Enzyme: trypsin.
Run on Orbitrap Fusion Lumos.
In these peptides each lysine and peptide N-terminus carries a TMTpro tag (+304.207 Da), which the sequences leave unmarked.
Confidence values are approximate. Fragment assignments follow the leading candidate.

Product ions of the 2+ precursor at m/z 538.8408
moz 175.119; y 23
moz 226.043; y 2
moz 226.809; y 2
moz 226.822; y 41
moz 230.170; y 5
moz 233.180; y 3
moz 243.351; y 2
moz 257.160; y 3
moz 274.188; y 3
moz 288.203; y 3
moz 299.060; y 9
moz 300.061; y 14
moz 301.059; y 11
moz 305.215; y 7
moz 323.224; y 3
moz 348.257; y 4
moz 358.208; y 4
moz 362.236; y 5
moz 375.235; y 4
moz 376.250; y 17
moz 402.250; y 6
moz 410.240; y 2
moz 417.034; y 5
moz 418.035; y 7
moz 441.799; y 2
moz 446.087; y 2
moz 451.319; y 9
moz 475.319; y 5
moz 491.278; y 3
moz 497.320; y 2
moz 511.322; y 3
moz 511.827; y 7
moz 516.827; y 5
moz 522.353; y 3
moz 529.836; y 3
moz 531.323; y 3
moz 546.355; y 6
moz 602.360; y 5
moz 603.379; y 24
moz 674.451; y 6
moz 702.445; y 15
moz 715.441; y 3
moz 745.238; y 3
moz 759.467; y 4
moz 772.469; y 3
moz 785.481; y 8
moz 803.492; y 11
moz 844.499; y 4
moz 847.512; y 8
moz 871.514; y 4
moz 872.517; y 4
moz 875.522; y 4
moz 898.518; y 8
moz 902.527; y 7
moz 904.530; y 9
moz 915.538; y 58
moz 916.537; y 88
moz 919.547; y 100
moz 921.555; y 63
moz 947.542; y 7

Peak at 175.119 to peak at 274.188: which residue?
The observed gap, 99.069, agrees with the residue mass of valine (V), 99.068.

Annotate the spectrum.
175.12 [y1 +R], 274.19 [y2 +V], 375.24 [y3 +T], 531.32 [y5 +GV], 602.36 [y6 +A], 715.44 [y7 +L], 362.24 [b1 +G], 475.32 [b2 +L], 546.36 [b3 +A], 603.38 [b4 +G], 702.45 [b5 +V], 803.49 [b6 +T], 257.16 [y2-NH3], 358.21 [y3-NH3], 785.48 [b6-H2O], 674.45 [a5], 529.84 [parent-H2O(2+)], 305.22 [cleaved tag]

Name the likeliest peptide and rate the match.
- GLAGVTVR | firm, 99%